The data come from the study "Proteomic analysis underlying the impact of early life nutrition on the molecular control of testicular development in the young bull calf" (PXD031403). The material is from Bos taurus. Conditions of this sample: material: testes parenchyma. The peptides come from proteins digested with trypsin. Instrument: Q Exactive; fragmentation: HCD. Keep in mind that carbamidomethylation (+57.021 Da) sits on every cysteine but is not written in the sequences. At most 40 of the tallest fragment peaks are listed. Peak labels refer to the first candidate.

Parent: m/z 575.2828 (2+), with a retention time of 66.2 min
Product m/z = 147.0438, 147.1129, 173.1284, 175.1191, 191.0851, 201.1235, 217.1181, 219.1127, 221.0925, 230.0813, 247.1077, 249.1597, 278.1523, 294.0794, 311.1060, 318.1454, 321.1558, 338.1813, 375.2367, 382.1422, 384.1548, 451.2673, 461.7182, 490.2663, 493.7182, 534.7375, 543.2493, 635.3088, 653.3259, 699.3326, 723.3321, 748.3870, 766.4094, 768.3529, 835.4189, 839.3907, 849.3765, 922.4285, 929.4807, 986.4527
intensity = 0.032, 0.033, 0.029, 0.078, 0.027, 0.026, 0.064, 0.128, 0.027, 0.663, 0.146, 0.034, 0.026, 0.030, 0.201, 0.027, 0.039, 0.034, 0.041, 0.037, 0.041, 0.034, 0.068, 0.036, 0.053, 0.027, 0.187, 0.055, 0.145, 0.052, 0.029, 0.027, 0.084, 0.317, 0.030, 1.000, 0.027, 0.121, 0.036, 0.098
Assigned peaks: 175.1191 = y1, 375.2367 = y3, 490.2663 = y4, 653.3259 = y5, 766.4094 = y6, 929.4807 = y7, 221.0925 = b2, 384.1548 = b3, 635.3088 = y5-H2O
Top candidate: YGYLYDLSR
Estimated confidence: good
Competing matches: none in contention
PTMs: none
Bond coverage: 6 of 8
Protein: NBAS subunit of NRZ tethering complex (NBAS, A0A3Q1MF39)
Location: 1765-1773
Measured neutral mass: 1148.551 Da